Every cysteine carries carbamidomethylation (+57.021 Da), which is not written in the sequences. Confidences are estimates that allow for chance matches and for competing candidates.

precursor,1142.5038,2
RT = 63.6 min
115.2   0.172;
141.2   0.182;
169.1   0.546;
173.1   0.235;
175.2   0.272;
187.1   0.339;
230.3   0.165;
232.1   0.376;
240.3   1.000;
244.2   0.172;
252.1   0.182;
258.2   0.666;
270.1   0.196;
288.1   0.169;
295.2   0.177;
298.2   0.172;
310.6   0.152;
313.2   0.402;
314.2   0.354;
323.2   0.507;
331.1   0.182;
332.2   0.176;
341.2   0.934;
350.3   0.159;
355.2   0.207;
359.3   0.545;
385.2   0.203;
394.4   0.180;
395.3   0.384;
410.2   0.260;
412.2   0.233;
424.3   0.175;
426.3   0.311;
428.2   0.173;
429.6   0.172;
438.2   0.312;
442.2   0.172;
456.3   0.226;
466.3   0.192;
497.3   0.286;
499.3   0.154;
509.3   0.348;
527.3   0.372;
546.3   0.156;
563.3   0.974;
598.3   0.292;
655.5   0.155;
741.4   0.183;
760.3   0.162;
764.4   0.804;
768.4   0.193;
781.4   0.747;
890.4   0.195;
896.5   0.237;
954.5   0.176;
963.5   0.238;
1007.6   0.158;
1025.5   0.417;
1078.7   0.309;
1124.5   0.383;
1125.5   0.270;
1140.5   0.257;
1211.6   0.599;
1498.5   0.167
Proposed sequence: ADATPAATSSSIADEDW[Dioxidation]PAYGR
Match confidence: 90%
Formula: C96H142N26O39
Calculated monoisotopic mass: 2282.9927 Da
Matched intensity: 56%
Bonds covered: 16 of 21
Observed mass: 2282.993 Da
Residues whose order the peaks leave open: A1-D2, T8-I12
Annotation:
563.3 y5
341.2 b4-H2O
764.4 y6-NH3
781.4 y6
258.2 b3
1211.6 y10
169.1 b2-H2O
359.3 b4
1025.5 y8
395.3 y3
232.1 y2
527.3 b6
509.3 b6-H2O
187.1 b2
438.2 b5-H2O
598.3 b7
175.2 y1
1140.5 y9
963.5 y18++
896.5 y7
456.3 b5
768.4 b9-H2O
466.3 y4
954.5 y18-H2O++
428.2 a5
230.3 a3
546.3 y5-NH3
499.3 a6

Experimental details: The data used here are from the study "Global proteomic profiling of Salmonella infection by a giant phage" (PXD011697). Derived from Salmonella phage SPN3US. Experimental condition: material: cells; medium: M9CA medium with glucose. Digest: trypsin. The data come from Orbitrap Fusion Lumos. Fragment masses are of low resolution, good to about 0.5 m/z.